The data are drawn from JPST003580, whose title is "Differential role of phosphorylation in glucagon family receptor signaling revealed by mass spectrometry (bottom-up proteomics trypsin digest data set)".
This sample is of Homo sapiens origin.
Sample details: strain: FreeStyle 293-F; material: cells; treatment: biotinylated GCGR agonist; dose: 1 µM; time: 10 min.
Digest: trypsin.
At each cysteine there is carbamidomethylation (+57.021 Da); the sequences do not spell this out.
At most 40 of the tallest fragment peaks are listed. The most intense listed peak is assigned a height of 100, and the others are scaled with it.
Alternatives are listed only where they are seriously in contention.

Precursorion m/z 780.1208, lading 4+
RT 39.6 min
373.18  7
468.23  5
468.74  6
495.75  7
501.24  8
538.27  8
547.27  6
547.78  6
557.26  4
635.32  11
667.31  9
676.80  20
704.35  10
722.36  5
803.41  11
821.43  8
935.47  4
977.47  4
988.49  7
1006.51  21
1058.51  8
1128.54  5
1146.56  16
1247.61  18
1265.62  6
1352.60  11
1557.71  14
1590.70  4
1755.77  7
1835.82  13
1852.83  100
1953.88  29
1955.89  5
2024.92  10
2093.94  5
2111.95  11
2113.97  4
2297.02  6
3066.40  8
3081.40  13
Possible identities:
- QHGVNVSVNASATPFQQPSGYGSHGYNTGR: 85%
- HQGVNVSVNASATPFQQPSGYGSHGYNTGR: 5%
These differ by one swap of neighbours.
Modifications: none
Elemental formula: C133H197N43O45
Monoisotopic mass: 3116.4449 Da
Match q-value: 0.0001
Protein match: Isoform 2 of Ubiquitin-associated protein 2-like (UBAP2L, Q14157-1)
Location: 940-969
Species: Homo sapiens
Fragment assignments under the best match:
1852.83,y17
1953.88,y18
1006.51,b10
676.80,y13++
1247.61,b13-H2O
1146.56,b12-H2O
1835.82,y17-NH3
1352.60,y13
2111.95,y20
803.41,b8-H2O
635.32,b6
704.35,b7-H2O
2024.92,y19
667.31,y6
501.24,internal PFQQ
821.43,b8
538.27,b11-H2O++
988.49,b10-H2O
1755.77,y16
1265.62,b13
2297.02,y22
547.78,b11++ iso1
547.27,b11++
2093.94,y20-H2O
722.36,b7
468.23,b9++
1590.70,y15-H2O
935.47,b9